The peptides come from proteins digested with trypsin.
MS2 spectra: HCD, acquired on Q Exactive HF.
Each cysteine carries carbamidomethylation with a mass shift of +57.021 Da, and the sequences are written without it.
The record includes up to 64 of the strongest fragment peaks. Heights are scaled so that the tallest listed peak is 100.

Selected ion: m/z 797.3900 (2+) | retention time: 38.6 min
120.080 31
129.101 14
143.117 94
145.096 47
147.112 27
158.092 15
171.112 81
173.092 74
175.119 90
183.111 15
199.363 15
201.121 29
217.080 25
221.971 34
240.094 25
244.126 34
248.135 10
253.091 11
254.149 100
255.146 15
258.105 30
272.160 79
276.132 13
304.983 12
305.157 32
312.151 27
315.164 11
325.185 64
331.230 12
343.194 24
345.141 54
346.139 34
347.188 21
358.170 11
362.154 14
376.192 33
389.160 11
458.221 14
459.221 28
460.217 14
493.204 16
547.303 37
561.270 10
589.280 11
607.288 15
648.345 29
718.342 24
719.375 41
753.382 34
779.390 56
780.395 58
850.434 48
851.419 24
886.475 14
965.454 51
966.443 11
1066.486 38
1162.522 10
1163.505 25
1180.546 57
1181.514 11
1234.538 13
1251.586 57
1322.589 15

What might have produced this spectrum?
AVTAANTDMATSEALK
Confidence: almost certain, 98%
Alternatives: none found

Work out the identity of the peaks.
[(129.101, "y1-H2O"), (143.117, "a2"), (147.112, "y1"), (171.112, "b2"), (244.126, "TAA internal"), (254.149, "b3-H2O"), (272.160, "b3"), (325.185, "b4-H2O"), (331.230, "y3"), (343.194, "b4"), (358.170, "TAAN internal"), (547.303, "y5"), (648.345, "y6"), (719.375, "y7"), (850.434, "y8"), (965.454, "y9"), (1066.486, "y10"), (1162.522, "y11-H2O"), (1163.505, "y11-NH3"), (1180.546, "y11"), (1234.538, "y12-NH3"), (1251.586, "y12")]

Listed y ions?
y1, y3, y5, y6, y7, y8, y9, y10, y11 and y12.